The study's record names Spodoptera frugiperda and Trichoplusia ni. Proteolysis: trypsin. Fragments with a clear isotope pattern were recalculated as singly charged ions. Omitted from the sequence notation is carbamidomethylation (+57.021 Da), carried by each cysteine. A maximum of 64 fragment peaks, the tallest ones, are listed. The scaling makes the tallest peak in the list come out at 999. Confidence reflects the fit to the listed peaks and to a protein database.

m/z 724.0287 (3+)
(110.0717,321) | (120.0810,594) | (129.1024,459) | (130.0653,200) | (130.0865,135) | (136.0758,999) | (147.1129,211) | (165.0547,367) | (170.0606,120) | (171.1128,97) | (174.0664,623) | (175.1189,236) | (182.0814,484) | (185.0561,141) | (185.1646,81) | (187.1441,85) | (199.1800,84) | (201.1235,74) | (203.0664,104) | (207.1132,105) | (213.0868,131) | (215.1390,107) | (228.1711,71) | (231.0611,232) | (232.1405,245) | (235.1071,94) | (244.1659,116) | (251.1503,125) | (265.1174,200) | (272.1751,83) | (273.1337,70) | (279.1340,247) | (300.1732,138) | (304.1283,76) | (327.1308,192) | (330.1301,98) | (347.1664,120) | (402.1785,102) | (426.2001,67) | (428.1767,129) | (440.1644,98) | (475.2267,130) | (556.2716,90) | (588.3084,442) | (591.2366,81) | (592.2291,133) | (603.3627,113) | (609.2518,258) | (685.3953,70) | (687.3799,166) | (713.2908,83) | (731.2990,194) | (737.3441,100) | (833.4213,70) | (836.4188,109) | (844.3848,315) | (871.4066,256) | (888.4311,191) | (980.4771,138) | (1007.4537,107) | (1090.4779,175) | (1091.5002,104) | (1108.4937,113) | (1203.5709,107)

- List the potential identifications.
  DDVYTHLYTLIVKPDNTY
Estimated probability: 99%

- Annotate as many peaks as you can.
  - y1, 182.0814
- y5, 609.2518
- y6, 737.3441
- y7, 836.4188
- b2, 231.0611
- b3, 330.1301
- b6, 731.2990
- b7, 844.3848
- b8, 1007.4537
- b9, 1108.4937
- y2-H2O, 265.1174
- y5-H2O, 591.2366
- y5-NH3, 592.2291
- b6-H2O, 713.2908
- b9-H2O, 1090.4779
- b10-H2O, 1203.5709
- a2, 203.0664
- int. PDN, 327.1308
- int. YTH, 402.1785
- int. PDNT, 428.1767
- H immonium, 110.0717
- Y immonium, 136.0758

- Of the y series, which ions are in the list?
  y1, y5, y6 and y7.

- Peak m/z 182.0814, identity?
  Ion: y1. m/z: 182.0814. Corresponds to the last residue (Y), charge 1+.

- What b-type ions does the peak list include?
  b2, b3, b6, b7, b8 and b9.

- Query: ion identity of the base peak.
  Peak m/z 136.0758 -> Y immonium: the immonium ion of tyrosine.